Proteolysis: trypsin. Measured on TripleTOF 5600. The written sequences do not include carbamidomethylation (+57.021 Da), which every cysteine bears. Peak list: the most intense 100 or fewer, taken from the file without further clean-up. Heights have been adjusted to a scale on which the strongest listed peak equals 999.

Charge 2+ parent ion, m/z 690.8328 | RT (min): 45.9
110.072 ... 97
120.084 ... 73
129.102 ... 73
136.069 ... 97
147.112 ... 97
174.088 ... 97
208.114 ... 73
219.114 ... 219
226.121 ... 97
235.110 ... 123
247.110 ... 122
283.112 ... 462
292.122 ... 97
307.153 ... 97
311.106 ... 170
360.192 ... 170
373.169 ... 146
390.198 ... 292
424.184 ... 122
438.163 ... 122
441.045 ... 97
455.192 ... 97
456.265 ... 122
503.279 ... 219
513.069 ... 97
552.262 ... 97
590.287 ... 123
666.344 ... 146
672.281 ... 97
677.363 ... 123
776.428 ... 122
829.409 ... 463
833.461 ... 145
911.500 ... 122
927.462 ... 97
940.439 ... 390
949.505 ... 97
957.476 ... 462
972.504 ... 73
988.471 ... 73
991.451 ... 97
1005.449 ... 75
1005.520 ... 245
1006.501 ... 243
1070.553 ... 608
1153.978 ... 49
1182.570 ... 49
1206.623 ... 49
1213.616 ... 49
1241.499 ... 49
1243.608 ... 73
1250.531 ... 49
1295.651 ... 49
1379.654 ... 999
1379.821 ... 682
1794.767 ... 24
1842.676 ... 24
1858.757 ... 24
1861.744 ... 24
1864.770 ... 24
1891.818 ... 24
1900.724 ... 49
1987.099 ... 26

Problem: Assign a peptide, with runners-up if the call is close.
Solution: M[Oxidation]YLQYYINEK
Assignment confidence: 90%

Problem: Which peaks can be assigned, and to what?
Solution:
| m/z | ion |
|---|---|
| 129.102 | y1-H2O |
| 147.112 | y1 |
| 283.112 | a2 |
| 311.106 | b2 |
| 360.192 | b3-CH4SO |
| 373.169 | y3-NH3 |
| 390.198 | y3 |
| 424.184 | b3 |
| 455.192 | QYY internal |
| 503.279 | y4 |
| 666.344 | y5 |
| 829.409 | y6 |
| 927.462 | b7-CH4SO |
| 940.439 | y7-NH3 |
| 957.476 | y7 |
| 991.451 | b7 |
| 1070.553 | y8 |